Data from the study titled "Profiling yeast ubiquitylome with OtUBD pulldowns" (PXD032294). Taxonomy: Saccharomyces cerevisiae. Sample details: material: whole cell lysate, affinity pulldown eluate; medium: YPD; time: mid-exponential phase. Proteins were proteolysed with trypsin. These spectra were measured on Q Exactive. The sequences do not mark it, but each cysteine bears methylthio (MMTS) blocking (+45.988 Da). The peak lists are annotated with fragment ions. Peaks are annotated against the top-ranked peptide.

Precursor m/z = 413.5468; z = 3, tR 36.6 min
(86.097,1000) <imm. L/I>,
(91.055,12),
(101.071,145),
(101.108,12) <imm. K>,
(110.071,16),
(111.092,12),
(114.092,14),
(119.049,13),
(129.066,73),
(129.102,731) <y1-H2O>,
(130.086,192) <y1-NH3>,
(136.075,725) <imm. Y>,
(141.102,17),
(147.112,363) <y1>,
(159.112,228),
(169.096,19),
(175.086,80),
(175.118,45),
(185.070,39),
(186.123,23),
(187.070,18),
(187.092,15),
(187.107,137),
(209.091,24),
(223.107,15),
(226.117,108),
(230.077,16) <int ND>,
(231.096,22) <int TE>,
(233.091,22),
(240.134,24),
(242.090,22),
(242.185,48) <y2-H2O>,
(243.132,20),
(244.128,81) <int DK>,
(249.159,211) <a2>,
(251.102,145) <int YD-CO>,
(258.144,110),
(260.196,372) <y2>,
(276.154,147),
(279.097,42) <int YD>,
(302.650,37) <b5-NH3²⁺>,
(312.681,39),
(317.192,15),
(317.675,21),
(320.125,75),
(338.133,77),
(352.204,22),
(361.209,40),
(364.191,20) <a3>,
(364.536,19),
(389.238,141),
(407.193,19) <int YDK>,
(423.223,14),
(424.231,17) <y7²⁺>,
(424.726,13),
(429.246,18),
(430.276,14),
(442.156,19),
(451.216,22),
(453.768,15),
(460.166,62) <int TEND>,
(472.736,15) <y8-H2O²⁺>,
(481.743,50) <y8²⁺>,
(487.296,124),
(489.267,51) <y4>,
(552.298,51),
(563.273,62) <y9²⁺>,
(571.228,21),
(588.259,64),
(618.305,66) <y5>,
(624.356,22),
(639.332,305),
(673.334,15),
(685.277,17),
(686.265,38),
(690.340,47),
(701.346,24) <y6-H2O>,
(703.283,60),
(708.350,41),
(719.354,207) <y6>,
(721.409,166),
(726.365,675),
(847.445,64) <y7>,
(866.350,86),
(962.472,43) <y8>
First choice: LYDKTENDIK (99%)
Mods: none; Elemental formula: C54H87N13O20; Theoretical neutral mass: 1237.6190 Da; Precursor mass error: -0.4 ppm; Intensity explained: 56%; Backbone bonds with an ion: 8 of 9; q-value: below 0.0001; Protein: 26S proteasome subunit RPT4 (RPT4, P53549); Position in protein: 87-96; Order taken from the database: N7-D8